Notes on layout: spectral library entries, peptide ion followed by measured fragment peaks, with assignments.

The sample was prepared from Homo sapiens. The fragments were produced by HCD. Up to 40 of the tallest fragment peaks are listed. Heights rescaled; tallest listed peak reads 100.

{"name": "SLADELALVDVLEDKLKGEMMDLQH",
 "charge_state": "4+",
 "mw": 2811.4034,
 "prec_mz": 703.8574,
 "mzs": [110.072, 128.107, 129.102, 141.066, 156.077, 157.133, 159.076, 173.128, 185.128, 185.165, 187.071, 197.128, 201.123, 215.103, 215.139, 217.082, 243.134, 245.077, 249.098, 267.108, 272.160, 296.197, 314.171, 316.114, 328.187, 358.161, 397.219, 399.218, 429.197, 500.234, 517.334, 768.429, 843.913, 893.445, 950.960, 960.390, 1000.496, 1057.039, 1088.483, 1092.557],
 "intensities": [9, 5, 5, 6, 23, 6, 3, 100, 7, 4, 12, 4, 33, 3, 4, 4, 5, 12, 3, 5, 3, 3, 5, 11, 5, 11, 6, 3, 9, 5, 3, 3, 3, 3, 7, 8, 6, 5, 4, 5],
 "ann": ["imm H", "", "", "", "y1+", "LA-CO internal", "AD-CO internal", "a2+", "LA internal", "", "AD internal", "", "b2+", "VD internal", "EL-CO internal", "DE-CO internal", "EL internal", "DE internal", "", "y2-NH3+", "b3+", "", "ELA internal", "ADE internal", "LVD internal", "DEL internal", "y3+", "", "LADE internal", "", "", "", "y14++", "y15++", "y16++", "y8+", "y17++", "y18++", "y9+", "y19++"]}
Probability correct: 0.99

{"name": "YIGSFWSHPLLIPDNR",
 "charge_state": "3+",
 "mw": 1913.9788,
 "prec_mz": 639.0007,
 "mzs": [136.076, 143.118, 159.091, 175.119, 214.155, 225.098, 249.159, 272.135, 274.118, 277.154, 289.162, 324.228, 484.215, 501.241, 528.801, 537.806, 614.324, 656.292, 674.291, 674.858, 684.286, 702.298, 724.404, 727.409, 747.902, 748.399, 810.920, 811.419, 819.921, 831.444, 840.492, 841.510, 876.467, 912.438, 937.546, 1025.520, 1074.606, 1138.604, 1161.633, 1350.684],
 "intensities": [84, 7, 9, 4, 3, 6, 100, 4, 4, 13, 52, 4, 5, 40, 4, 5, 10, 6, 13, 4, 12, 16, 3, 11, 3, 3, 4, 5, 40, 9, 6, 3, 4, 5, 96, 8, 11, 13, 11, 6],
 "ann": ["imm Y", "", "imm W", "y1+", "", "SH internal", "a2+", "y2-NH3+", "WS internal", "b2+", "y2+", "PLL internal", "y4-NH3+", "y4+", "y9-H2O++", "y9++", "y5+", "", "", "", "", "", "", "y6+", "y12++", "y12++ isotope", "y14-H2O++", "y14-H2O++ isotope", "y14++", "", "y7+", "", "y15++", "", "y8+", "", "y9+", "", "y10+", ""]}
Probability correct: 0.99